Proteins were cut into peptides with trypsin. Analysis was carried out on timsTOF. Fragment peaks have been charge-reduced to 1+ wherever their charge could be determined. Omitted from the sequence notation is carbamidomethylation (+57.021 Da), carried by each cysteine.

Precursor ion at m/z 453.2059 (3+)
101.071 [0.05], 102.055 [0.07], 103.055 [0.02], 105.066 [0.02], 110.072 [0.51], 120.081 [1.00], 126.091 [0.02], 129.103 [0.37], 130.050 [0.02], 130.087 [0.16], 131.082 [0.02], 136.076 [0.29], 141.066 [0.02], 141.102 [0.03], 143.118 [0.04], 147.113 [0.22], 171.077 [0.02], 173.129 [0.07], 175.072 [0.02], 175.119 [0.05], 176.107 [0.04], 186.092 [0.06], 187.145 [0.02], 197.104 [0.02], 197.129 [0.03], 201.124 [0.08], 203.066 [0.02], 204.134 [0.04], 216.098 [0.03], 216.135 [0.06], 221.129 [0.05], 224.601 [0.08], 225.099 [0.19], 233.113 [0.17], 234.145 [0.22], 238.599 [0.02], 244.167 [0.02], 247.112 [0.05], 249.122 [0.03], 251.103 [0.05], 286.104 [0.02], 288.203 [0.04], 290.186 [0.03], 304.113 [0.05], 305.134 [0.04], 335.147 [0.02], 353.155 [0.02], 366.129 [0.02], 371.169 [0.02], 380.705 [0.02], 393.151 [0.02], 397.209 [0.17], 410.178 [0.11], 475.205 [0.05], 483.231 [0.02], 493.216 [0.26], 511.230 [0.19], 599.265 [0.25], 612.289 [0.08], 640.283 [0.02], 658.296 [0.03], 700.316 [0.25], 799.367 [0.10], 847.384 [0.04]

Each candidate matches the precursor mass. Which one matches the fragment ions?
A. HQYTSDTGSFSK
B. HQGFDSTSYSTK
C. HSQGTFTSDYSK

C, i.e. HSQGTFTSDYSK. Ion types: b and y; matched: 3 for A, 1 for B and 11 for C.

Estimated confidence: 99%
Annotation: 101.071 = imm. Q, 110.072 = imm. H, 120.081 = imm. F, 129.103 = y1-H2O, 130.087 = y1-NH3, 136.076 = imm. Y, 147.113 = y1, 175.072 = internal SD-CO, 197.104 = a2, 203.066 = internal SD, 216.098 = internal SQ, 216.135 = y2-H2O, 221.129 = internal TF-CO, 225.099 = b2, 234.145 = y2, 247.112 = b5-H2O 2+, 249.122 = internal TF, 251.103 = internal YS, 286.104 = internal TSD-H2O, 304.113 = internal TSD, 335.147 = b3-H2O, 353.155 = b3, 366.129 = internal SDY, 371.169 = b7-H2O 2+, 393.151 = b4-NH3, 397.209 = y3, 410.178 = b4, 483.231 = a5, 493.216 = b5-H2O, 511.230 = b5, 599.265 = y5, 640.283 = b6-H2O, 658.296 = b6, 700.316 = y6, 847.384 = y7